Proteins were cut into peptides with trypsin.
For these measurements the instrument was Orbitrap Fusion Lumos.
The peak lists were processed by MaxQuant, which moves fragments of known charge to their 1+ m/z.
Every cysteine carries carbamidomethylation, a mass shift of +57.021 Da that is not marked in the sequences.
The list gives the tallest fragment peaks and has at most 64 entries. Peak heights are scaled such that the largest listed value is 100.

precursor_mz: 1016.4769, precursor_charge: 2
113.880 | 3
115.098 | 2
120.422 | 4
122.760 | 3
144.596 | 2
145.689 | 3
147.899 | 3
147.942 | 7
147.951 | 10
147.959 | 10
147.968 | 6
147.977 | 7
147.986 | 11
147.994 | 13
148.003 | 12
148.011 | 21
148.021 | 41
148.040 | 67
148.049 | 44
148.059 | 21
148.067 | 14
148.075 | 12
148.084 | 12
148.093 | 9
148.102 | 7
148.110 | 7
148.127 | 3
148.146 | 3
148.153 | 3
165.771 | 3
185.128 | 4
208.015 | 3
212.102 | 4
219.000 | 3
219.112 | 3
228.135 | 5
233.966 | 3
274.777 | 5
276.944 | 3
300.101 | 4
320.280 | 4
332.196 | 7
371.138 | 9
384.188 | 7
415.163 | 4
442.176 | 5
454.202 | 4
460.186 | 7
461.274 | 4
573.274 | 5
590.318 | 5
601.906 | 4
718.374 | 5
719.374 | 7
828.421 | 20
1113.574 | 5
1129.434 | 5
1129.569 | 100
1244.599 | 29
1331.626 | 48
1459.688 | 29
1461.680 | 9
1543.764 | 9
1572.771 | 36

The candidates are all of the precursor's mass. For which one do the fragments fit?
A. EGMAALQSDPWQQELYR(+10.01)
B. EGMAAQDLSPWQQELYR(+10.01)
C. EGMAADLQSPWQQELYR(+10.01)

It's A: EGMAALQSDPWQQELYR(+10.01). Counting the matched b and y ions gives 11 for A, 7 for B and 7 for C.

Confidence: 0.99
Explained peaks: 185.13 = y1, 461.27 = y3, 590.32 = y4, 718.37 = y5, 1129.57 = y8, 1244.60 = y9, 1331.63 = y10, 1459.69 = y11, 1572.77 = y12, 460.19 = b5, 573.27 = b6, 828.42 = y6-H2O, 300.10 = b3-H2O, 371.14 = b4-H2O, 442.18 = b5-H2O